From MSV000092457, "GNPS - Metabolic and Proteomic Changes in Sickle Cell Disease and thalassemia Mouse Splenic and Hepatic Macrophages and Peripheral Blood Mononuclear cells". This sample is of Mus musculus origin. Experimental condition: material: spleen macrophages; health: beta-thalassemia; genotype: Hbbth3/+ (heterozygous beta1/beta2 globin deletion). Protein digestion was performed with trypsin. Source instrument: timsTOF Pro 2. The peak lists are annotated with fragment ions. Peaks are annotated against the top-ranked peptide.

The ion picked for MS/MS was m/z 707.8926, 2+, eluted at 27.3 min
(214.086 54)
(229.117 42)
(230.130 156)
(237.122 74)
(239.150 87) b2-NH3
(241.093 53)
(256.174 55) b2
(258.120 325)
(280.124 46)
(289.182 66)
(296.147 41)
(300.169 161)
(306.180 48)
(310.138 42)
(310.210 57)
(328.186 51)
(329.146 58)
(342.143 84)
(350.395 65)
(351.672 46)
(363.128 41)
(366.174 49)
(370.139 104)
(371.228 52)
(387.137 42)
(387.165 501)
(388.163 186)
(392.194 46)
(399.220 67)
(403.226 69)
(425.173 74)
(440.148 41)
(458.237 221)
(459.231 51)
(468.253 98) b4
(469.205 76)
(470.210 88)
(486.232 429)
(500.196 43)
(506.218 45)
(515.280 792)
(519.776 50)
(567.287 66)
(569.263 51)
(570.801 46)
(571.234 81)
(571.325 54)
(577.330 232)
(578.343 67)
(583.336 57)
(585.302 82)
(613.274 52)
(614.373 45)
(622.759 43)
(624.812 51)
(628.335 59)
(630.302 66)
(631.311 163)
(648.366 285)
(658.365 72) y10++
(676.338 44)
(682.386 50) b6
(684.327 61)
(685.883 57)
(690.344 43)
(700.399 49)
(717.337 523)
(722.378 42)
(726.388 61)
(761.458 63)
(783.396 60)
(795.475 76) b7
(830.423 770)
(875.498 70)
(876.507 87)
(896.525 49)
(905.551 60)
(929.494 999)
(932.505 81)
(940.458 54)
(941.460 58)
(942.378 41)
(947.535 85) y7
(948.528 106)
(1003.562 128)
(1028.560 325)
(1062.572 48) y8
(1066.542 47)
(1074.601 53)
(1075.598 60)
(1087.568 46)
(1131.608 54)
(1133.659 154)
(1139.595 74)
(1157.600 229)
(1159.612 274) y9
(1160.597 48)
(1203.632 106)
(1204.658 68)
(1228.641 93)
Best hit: VRPDTIIQVW[Dioxidation]R (0.35)
Neutral mass: 1413.771 Da